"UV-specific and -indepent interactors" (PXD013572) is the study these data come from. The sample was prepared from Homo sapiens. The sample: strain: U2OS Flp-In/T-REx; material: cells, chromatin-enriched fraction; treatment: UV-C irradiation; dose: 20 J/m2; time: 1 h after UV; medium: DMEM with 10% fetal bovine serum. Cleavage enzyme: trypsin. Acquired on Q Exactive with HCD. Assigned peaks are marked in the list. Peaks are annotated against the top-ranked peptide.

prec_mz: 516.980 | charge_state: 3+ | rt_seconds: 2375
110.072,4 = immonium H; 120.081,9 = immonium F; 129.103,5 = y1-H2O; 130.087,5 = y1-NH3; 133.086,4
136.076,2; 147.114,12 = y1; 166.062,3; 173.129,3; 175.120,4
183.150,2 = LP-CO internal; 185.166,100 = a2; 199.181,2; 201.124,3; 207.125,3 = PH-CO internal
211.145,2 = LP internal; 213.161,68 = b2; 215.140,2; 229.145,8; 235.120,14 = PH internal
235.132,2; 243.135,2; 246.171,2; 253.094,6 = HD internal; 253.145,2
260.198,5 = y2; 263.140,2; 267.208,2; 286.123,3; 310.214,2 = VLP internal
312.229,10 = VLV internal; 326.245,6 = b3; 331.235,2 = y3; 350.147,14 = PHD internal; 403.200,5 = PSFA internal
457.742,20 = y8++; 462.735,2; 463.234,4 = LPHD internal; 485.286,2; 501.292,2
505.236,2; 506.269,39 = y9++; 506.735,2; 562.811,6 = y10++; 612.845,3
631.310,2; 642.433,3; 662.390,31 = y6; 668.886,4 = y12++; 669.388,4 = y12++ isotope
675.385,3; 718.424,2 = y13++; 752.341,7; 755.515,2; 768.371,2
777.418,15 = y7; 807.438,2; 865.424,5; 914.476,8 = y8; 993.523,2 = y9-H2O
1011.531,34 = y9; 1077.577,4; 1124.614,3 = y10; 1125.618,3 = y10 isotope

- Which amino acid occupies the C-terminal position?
  K (lysine).

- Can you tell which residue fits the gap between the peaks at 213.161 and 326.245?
  The spacing of 113.084 matches leucine or isoleucine (L/I), whose residue mass is 113.084.

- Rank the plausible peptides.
  IVLVLPHDPSFAIK
ID confidence: high

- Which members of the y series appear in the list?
  y1, y2, y3, y6, y7, y8, y9, y10, y12 and y13.

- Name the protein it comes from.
  N-acetyltransferase ESCO2 (ESCO2, Q56NI9), residues 437 to 450.

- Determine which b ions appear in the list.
  b2 and b3.